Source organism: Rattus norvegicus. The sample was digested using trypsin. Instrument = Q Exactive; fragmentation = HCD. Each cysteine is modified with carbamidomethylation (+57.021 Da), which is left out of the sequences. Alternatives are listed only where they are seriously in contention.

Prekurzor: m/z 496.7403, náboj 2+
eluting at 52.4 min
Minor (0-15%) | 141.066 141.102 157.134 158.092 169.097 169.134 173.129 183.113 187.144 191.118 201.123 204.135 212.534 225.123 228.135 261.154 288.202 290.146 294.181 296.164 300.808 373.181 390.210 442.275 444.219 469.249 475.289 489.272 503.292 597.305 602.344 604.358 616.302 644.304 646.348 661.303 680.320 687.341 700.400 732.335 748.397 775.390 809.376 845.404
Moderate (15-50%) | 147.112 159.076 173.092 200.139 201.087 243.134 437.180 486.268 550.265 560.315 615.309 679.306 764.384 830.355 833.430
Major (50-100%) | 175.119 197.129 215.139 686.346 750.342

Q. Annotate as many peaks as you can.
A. [(175.119, "y1 +R"), (290.146, "y2 +D"), (437.180, "y3 +M[+15.9949]"), (550.265, "y4 +L"), (679.306, "y5 +E"), (750.342, "y6 +A"), (243.134, "b2 +EL"), (158.092, "y1-NH3"), (373.181, "y3-CH4SO"), (486.268, "y4-CH4SO"), (615.309, "y5-CH4SO"), (661.303, "y5-H2O"), (686.346, "y6-CH4SO"), (732.335, "y6-H2O"), (225.123, "b2-H2O"), (296.164, "b3-H2O"), (215.139, "a2")]

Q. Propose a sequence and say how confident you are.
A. ELAELM[+15.9949]DR
Estimated probability: 99%
Other possibilities: none found

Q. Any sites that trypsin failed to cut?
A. None.